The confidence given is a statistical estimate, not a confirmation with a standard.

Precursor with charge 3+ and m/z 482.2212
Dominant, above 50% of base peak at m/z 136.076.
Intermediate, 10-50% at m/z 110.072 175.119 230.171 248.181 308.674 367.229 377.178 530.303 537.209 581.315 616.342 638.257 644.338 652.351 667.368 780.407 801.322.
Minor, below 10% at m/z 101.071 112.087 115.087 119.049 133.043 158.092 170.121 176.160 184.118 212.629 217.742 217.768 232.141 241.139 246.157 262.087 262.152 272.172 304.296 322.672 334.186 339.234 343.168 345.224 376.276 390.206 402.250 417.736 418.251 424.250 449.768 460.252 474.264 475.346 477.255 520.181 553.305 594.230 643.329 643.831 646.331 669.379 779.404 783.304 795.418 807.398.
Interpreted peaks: y(1) = 175.119, y(3) = 377.178, y(4) = 537.209, y(5) = 638.257, y(6) = 801.322, b(1) = 367.229, b(1)^2 = 184.118, b(2) = 424.250, b(2)^2 = 212.629, b(3)^2 = 241.139, b(4) = 644.338, b(4)^2 = 322.672, b(5) = 807.398, y(1)-NH3 = 158.092, y(4)-NH3 = 520.181, y(6)-H2O = 783.304, a(1) = 339.234, a(4) = 616.342, a(5) = 779.404, internal-TC(+57.02) = 262.087, H immonium = 110.072, R-NH3 immonium = 112.087, C(cam) immonium = 133.043, Y immonium = 136.076, tag ion = 230.171
Match: (+229.16)-HGGYYTC(+57.02)SDR (99%)
Mods: a TMT 6/10/11-plex tag on the N-terminus and carbamidomethylation on C7; Monoisotopic mass: 1443.6404 Da; Precursor mass error: +0.9 ppm; Matched intensity: 62%; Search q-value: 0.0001; From protein: Plasma alpha-L-fucosidase (Fuca2, Q6AYS4); Position in protein: 263-272; Taxon: Rattus norvegicus; Residues whose order the peaks leave open: S8-D9
Another precursor seems to contribute: (+229.16)-TSYAQHQQVR [z=3] - b(2) = 418.251, y(4) = 530.303, b(3) = 581.315, b(4) = 652.351, y(5) = 667.368, b(5) = 780.407, y(6) = 795.418

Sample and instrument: The sample was obtained from Rattus norvegicus. Conditions of this sample: material: adenohypophysis; multiplexed conditions: negative control and GnRH (gonadorelin) treated. Proteolysis: trypsin. The spectra come from Q Exactive HF, and fragmentation was by HCD.